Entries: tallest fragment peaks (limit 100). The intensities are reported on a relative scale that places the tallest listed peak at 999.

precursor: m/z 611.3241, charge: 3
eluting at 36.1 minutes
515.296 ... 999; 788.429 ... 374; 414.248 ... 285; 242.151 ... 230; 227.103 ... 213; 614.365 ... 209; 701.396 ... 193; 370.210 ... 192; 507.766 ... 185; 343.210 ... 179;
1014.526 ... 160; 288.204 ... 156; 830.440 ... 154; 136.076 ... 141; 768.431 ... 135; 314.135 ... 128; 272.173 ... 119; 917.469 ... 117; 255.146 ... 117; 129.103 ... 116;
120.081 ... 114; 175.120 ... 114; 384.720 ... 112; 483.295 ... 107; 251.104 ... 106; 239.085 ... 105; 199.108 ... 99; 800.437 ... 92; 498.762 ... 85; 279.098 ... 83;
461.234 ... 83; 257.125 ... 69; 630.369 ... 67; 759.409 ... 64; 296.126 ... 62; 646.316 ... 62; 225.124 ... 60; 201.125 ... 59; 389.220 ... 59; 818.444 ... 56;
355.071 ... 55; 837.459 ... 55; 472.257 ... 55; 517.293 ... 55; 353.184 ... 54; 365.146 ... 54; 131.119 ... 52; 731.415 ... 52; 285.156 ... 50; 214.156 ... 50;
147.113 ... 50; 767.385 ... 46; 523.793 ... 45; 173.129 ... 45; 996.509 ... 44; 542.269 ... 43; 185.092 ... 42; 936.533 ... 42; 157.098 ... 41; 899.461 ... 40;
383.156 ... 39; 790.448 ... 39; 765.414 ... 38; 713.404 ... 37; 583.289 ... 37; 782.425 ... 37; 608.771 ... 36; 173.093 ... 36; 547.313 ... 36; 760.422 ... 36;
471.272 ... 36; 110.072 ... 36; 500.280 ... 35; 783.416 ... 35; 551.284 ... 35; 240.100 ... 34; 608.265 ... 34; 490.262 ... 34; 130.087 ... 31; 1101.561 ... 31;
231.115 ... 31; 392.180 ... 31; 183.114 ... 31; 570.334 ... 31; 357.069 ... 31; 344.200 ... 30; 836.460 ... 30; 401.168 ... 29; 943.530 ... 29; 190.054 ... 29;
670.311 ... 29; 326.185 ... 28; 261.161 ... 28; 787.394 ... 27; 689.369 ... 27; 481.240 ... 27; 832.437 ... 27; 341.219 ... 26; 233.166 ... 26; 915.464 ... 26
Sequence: IQQLFTSPESSVTAAPR (99%)
PTMs: none
Calculated monoisotopic mass: 1830.9476 Da
Precursor error: +1.6 ppm
Bond coverage: 15 of 16
Source protein: Protein FAM3A (FAM3A, P98173)
Protein's organism: Homo sapiens
Observed mass: 1830.950 Da
Order not shown by the fragments: I1-Q2
Fragment ions: y1 175.120, y2 272.173, y3 343.210, y4 414.248, y5 515.296, y6 614.365, y7 701.396, y8 788.429, y9 917.469, y10 1014.526, y10^2 507.766, y11 1101.561, y11^2 551.284, b2 242.151, b3 370.210, b4 483.295, b5 630.369, b6 731.415, b7 818.444, y2-17 255.146, y3-17 326.185, y9-18 899.461, y10-18 996.509, y10-18^2 498.762, y15-17^2 787.394, b2-17 225.124, b3-17 353.184, b6-18 713.404, b7-18 800.437, a2 214.156, a7 790.448, int. SP-28 157.098, int. TA 173.093, int. VT-28 173.129, int. VT-18 183.114, int. SP 185.092, int. PE-28 199.108, int. VT 201.125, int. PE 227.103, int. LF-28 233.166, int. QQ 257.125, int. LF 261.161, int. SPE-18 296.126, int. SPE 314.135, int. QLF 389.220, int. SPES 401.168, Imm-F 120.081

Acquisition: The biological source of the sample is Homo sapiens. The protease here was trypsin. Fragmentation | HCD.